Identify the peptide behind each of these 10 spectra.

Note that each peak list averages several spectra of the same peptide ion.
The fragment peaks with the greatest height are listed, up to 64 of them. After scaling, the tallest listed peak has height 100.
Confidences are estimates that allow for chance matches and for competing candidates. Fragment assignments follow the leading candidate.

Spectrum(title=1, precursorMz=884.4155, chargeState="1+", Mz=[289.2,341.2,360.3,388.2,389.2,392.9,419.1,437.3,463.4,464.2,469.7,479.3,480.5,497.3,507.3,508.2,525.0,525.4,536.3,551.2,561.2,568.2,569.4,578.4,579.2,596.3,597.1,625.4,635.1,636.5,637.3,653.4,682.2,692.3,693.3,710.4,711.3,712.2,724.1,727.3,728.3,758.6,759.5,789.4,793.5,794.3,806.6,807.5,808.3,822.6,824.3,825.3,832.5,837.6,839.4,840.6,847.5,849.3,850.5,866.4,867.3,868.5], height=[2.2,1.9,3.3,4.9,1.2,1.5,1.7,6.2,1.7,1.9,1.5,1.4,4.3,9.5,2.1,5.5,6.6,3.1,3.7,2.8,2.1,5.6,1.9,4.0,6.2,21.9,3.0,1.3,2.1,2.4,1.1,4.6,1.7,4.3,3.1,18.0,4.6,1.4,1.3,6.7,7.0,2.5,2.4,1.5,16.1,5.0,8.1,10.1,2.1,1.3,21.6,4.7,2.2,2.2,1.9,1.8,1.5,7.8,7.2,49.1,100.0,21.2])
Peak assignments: 867.3 parent-NH3 | 866.4 parent-H2O | 596.3 b5 or y6 | 710.4 b7 | 497.3 y5 or a4 | 711.3 b7 13C
Best candidate: C(cam)QVHAGGR
Estimated probability: 99%
Also possible: none in contention

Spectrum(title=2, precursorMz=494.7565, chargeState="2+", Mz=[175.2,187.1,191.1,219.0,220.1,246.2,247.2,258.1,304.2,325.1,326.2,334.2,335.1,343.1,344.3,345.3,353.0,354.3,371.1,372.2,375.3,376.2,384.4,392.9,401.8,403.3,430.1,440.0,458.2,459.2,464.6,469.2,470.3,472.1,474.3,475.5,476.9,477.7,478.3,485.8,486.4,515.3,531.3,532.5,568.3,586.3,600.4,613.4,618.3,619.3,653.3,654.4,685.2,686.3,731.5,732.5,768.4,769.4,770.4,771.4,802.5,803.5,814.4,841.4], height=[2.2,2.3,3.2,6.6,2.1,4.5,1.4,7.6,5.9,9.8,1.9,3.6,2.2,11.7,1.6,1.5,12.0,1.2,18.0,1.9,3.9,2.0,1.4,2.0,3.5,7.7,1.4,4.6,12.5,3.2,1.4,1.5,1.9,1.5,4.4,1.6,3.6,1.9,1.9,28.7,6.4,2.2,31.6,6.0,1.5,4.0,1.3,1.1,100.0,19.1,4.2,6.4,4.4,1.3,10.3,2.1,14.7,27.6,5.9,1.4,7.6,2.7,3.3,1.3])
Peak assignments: 618.3 y6 | 531.3 y5 | 485.8 parent-H2O(2+) | 619.3 y6 13C | 371.1 b4 | 458.2 b5 | 731.5 y7 | 403.3 y3 | 258.1 b3 | 802.5 y8 | 304.2 y2 | 474.3 y4 | 586.3 b7 | 401.8 y8(2+) | 814.4 b9 | 803.5 y8 13C | 187.1 b2 | 515.3 b6 | 175.2 y1 | 732.5 y7 13C | 372.2 b4 13C
Best candidate: ADAISGAVER
Estimated probability: 99%
Also possible: none in contention

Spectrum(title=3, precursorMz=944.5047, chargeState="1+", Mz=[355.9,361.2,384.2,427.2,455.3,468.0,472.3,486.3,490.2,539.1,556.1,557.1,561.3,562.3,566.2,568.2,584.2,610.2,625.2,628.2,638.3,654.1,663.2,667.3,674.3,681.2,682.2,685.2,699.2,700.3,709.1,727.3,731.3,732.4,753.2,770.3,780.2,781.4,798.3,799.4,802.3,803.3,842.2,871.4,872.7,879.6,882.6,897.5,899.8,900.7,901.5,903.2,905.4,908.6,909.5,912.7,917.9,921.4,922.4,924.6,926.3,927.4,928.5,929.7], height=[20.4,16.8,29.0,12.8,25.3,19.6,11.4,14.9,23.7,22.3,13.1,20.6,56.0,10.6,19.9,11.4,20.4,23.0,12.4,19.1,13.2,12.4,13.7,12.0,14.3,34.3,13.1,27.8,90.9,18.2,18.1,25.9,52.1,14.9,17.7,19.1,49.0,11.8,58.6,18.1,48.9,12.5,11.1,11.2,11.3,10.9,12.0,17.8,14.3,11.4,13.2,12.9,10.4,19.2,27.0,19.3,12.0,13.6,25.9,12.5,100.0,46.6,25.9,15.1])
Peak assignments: 926.3 parent-H2O | 699.2 b8 | 798.3 b9 | 561.3 y5 | 731.3 y7 | 780.2 b9-H2O | 802.3 y8 | 681.2 b8-H2O | 384.2 b5 | 490.2 y4 | 584.2 b7 | 566.2 b7-H2O | 770.3 a9 | 700.3 b8 13C | 799.4 b9 13C | 361.2 y3 | 732.4 y7 13C | 674.3 y6 | 682.2 b8-H2O 13C | 427.2 a6 | 803.3 y8 13C | 562.3 y5 13C
Best candidate: AAAGIAEDVK
Estimated probability: 99%
Also possible: none in contention

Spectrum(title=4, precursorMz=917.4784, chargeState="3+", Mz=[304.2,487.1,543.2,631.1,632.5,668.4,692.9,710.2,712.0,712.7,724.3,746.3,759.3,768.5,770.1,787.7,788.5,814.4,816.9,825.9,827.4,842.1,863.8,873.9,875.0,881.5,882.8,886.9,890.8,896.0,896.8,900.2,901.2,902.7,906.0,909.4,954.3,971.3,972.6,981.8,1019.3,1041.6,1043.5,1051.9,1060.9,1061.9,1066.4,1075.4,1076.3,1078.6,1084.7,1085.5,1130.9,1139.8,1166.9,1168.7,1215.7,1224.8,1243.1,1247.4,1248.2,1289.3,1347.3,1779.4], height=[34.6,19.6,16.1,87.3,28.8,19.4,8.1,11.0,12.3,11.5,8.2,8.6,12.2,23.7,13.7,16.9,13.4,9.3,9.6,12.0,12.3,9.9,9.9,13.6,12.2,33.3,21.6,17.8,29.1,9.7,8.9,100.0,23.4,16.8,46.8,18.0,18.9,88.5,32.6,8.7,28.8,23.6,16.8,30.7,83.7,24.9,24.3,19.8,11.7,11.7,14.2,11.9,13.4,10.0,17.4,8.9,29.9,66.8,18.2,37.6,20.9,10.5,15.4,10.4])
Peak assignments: 971.3 y8 | 631.1 y5 | 1060.9 b18(2+) | 1247.4 y21(2+) | 304.2 y2 | 972.6 b8 | 1051.9 b18-H2O(2+) or b18-NH3(2+) | 890.8 b15(2+) | 768.5 b13-H2O(2+) | 1075.4 y18(2+) | 1166.9 b20(2+) | 1084.7 y9 | 827.4 b7-NH3 | 712.0 b12-H2O(2+) | 1085.5 y9 13C | 746.3 y6
Best candidate: EKSEQLEQQLQVLLLPKDPDDER
Estimated probability: 99%
Also possible: none in contention

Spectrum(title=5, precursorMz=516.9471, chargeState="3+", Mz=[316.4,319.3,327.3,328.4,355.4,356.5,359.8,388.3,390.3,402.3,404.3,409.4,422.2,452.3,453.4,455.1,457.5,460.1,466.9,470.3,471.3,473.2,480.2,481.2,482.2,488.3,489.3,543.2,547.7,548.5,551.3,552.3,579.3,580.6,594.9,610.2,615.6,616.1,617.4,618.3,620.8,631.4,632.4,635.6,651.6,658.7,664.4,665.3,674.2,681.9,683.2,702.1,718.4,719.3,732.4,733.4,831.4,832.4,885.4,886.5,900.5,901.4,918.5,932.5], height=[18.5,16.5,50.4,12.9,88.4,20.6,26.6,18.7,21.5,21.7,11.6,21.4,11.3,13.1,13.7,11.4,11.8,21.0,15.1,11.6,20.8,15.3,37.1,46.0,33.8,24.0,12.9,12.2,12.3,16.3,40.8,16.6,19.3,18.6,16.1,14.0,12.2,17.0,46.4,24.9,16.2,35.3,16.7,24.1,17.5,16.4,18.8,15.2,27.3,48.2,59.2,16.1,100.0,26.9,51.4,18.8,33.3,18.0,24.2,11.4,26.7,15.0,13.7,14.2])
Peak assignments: 718.4 y7 | 683.2 y13(2+) | 732.4 b7 | 617.4 b6 | 631.4 y6 | 831.4 b8 | 719.3 y7 13C | 900.5 b9-H2O | 359.8 y7(2+) | 618.3 b6 13C | 390.3 y4 | 409.4 y8(2+) | 733.4 b7 13C | 580.6 b11(2+) | 316.4 y6(2+) | 832.4 b8 13C | 651.6 b13(2+) | 616.1 b12(2+) | 632.4 y6 13C | 319.3 y3 | 702.1 b14(2+) | 466.9 y9(2+) | 901.4 b9-H2O 13C | 932.5 y9 | 918.5 b9
Best candidate: ALDFGIDVSIQAATK
Estimated probability: 99%
Also possible: none in contention

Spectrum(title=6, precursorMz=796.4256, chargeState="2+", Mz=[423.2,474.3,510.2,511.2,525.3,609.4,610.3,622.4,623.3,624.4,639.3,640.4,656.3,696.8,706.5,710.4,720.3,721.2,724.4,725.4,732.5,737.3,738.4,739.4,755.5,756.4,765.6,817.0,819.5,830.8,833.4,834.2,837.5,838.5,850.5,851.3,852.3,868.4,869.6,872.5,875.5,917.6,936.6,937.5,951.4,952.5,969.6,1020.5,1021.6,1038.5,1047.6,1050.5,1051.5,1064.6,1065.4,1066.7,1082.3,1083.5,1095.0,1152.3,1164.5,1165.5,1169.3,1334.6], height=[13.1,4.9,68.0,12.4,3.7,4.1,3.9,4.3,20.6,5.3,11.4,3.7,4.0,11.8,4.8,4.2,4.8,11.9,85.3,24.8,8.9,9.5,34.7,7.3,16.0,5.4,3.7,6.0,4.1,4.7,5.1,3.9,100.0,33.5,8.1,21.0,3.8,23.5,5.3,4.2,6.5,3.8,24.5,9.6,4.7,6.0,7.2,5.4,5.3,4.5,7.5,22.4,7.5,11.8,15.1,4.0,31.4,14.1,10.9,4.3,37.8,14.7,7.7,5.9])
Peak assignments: 837.5 y7 | 724.4 y6 | 510.2 y4 | 1164.5 y10 | 838.5 y7 13C | 725.4 y6 13C | 936.6 y8 | 868.4 b9 | 1050.5 y9 | 851.3 b9-NH3 | 623.3 y5 | 1165.5 y10 13C | 423.2 y3 | 511.2 y4 13C | 1064.6 b11-H2O | 639.3 y11(2+) or b7-NH3 | 937.5 y8 13C | 737.3 b8-H2O | 732.5 y13(2+) | 1051.5 y9 13C | 969.6 b10 | 952.5 b10-NH3 | 1334.6 y12 | 624.4 y5 13C | 869.6 b9 13C | 951.4 b10-H2O | 819.5 y7-H2O | 656.3 b7 | 852.3 b9-NH3 13C | 525.3 b6-NH3
Best candidate: GAEGLNNVITLSTFR
Estimated probability: 99%
Also possible: none in contention

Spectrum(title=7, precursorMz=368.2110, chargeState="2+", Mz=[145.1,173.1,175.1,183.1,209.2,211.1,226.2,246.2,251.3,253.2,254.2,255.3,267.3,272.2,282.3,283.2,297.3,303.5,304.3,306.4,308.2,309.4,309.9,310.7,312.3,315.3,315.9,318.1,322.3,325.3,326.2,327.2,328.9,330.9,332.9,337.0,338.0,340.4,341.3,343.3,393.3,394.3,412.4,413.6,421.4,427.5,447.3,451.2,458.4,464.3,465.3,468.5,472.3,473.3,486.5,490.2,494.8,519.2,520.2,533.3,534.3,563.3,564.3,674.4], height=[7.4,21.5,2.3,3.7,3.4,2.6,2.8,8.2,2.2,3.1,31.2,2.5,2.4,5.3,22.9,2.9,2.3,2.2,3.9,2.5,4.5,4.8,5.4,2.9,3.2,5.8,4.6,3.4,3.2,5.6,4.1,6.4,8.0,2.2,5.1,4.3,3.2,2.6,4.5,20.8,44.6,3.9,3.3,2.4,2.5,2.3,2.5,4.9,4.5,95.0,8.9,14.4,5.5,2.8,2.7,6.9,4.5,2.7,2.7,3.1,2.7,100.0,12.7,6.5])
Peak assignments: 563.3 y5 | 464.3 y4 | 393.3 y3 | 254.2 b3-H2O | 282.3 y5(2+) | 173.1 b2 | 343.3 b4 | 564.3 y5 13C | 465.3 y4 13C | 246.2 y2 | 145.1 a2 | 325.3 b4-H2O | 472.3 b5-H2O | 272.2 b3 | 394.3 y3 13C | 447.3 y4-NH3 | 175.1 y1
Best candidate: ATVAFAR
Estimated probability: 99%
Also possible: none in contention

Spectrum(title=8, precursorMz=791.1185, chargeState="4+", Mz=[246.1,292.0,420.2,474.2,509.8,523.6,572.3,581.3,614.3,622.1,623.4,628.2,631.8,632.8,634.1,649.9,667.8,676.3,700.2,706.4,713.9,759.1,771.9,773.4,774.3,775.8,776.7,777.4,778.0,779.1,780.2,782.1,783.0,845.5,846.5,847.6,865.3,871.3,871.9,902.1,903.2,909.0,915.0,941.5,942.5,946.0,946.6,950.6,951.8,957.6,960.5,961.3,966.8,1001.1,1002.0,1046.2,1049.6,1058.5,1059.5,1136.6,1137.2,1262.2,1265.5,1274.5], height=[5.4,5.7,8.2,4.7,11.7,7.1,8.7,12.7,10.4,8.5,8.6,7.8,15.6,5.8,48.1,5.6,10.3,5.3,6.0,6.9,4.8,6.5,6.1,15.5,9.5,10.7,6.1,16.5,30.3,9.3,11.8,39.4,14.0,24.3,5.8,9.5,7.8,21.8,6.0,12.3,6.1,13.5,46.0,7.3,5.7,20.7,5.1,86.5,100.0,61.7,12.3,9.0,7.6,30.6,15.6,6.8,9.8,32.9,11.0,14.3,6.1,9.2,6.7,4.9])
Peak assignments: 950.6 y18(2+) | 957.6 y27(3+) | 634.1 y18(3+) | 915.0 y26(3+) | 1058.5 y20(2+) | 1001.1 y19(2+) | 845.5 y16(2+) | 871.3 y25(3+) | 631.8 b11(2+) | 1136.6 y22(2+) | 581.3 b10(2+) | 902.1 y17(2+) | 960.5 y10 | 614.3 y6 | 667.8 y19(3+) | 1049.6 y20-H2O(2+) | 847.6 y24(3+) | 622.1 b5 or b16(3+) | 420.2 b3 | 941.5 y18-H2O(2+) | 292.0 b2 | 649.9 y13(2+) | 246.1 y2 | 1274.5 b23(2+) | 474.2 b8(2+)
Best candidate: C(cam)MKMAMHGVDTPIDYLNSHGTSTPVGDVK
Estimated probability: 99%
Also possible: none in contention

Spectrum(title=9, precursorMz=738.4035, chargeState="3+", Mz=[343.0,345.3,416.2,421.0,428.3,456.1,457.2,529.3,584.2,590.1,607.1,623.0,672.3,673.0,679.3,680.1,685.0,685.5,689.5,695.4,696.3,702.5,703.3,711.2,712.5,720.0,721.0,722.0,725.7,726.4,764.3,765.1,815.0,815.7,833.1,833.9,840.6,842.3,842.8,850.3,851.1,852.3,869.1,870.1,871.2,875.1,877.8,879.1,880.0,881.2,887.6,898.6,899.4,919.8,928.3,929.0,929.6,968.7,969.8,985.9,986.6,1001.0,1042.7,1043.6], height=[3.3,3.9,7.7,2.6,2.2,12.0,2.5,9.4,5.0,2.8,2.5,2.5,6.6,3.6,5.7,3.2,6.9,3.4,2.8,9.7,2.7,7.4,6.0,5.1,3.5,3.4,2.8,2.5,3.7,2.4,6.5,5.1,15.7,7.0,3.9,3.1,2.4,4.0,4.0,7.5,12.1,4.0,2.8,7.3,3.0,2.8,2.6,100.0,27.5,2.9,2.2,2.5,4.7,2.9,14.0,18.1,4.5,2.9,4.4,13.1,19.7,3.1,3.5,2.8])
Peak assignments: 986.6 y19(2+) | 929.0 y18(2+) | 928.3 b19(2+) | 851.1 y16(2+) | 456.1 b5 | 695.4 y7-H2O | 529.3 y5 | 584.2 b7 | 457.2 b5 13C
Best candidate: GALDVGATAINEEMKLAAVRAI
Estimated probability: 99%
Also possible: none in contention

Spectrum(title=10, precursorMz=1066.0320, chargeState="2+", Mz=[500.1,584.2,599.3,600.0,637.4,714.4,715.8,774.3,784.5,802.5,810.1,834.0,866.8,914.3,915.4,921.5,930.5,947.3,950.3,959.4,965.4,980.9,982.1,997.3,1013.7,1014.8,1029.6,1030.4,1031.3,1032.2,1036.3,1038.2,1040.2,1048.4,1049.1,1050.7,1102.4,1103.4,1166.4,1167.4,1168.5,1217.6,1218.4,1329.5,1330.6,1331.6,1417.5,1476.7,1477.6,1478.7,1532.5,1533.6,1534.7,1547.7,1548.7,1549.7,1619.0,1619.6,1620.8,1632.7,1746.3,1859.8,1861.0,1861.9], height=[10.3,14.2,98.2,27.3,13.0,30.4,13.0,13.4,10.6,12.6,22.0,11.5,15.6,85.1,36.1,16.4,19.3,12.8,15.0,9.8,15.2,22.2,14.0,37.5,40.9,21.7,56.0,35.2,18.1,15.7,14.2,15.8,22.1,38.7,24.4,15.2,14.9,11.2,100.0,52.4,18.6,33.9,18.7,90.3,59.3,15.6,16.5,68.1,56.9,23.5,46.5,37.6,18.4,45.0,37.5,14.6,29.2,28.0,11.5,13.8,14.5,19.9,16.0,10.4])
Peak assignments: 1166.4 y10 | 599.3 y5 | 1329.5 y11 | 914.3 y8 | 1476.7 y12 | 1330.6 y11 13C | 1477.6 y12 13C | 1029.6 y9 | 1167.4 y10 13C | 1532.5 b15 | 1547.7 y13 | 1533.6 b15 13C | 1548.7 y13 13C | 915.4 y8 13C | 1030.4 y9 13C | 1217.6 b12 | 714.4 y6 | 980.9 y18(2+) | 810.1 y14(2+) | 1859.8 y17 or b18 | 930.5 y17(2+) or b18(2+) | 1218.4 b12 13C | 1417.5 b14 | 866.8 y15(2+) | 965.4 b10 | 1102.4 b11 | 584.2 b7 | 774.3 y13(2+) or a9 | 637.4 b8-H2O | 802.5 b9 | 1103.4 b11 13C | 784.5 b9-H2O | 500.1 y4
Best candidate: GITGALAAFYHDSLDVNNPR
Estimated probability: 99%
Also possible: none in contention

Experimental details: The analysed material came from Escherichia coli. Ion dissociation was performed by CID. The fragment scans are low resolution (about ±0.5 m/z).